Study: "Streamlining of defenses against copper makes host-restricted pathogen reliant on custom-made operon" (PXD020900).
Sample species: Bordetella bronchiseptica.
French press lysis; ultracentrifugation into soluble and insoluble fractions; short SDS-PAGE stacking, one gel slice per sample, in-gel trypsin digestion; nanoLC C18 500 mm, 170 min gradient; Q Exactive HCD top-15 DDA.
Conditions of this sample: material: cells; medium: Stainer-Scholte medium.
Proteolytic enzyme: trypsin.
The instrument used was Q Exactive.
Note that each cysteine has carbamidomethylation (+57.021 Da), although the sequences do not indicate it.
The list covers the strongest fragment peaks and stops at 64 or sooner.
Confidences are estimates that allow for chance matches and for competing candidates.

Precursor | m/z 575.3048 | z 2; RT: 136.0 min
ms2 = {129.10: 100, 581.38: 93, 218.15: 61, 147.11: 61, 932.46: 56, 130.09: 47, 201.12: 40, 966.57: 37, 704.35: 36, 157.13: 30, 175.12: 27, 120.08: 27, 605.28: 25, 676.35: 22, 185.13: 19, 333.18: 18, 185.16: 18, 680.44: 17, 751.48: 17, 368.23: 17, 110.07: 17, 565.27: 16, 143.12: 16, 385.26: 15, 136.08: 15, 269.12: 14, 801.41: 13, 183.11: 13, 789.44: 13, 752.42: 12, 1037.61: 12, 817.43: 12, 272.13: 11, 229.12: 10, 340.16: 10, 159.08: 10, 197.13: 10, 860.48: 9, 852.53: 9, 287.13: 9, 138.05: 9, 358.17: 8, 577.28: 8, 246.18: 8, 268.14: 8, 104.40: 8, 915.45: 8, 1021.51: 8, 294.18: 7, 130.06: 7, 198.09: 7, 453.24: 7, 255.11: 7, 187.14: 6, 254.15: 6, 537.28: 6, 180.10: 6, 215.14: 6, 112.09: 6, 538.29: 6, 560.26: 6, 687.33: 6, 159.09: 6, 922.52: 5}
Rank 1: RDWFVIDAK
Est. probability: 99%
Other candidates: n/a
Formula: C54H80N14O14 | Monoisotopic mass: 1148.5978 Da | Error: -2.4 ppm | Explained intensity: 47% | From protein: Large ribosomal subunit protein uL13 (rplM, Q7WFC3) | Residues: 13-21 | Species: Bordetella bronchiseptica | Neutral mass: 1148.595 Da
Annotated peaks:
imm. R-NH3: 112.09
imm. F: 120.08
y1-H2O: 129.10
y1-NH3: 130.09
y1: 147.11
imm. W: 159.09
y2-NH3: 201.12
y2: 218.15
b2-NH3: 255.11
b2: 272.13
y3: 333.18
a4: 577.28
b4: 605.28
a5: 676.35
b5-NH3: 687.33
b5: 704.35
a6: 789.44
b6: 817.43
b7: 932.46
Further peaks fit a co-eluting peptide: LAGGTAVPVPLR (2+, m/z 575.85): y1 175.12, b2 185.13, y3 385.26, y5 581.38, y6 680.44, y7 751.48, y8 852.53, y10 966.57, y11 1037.61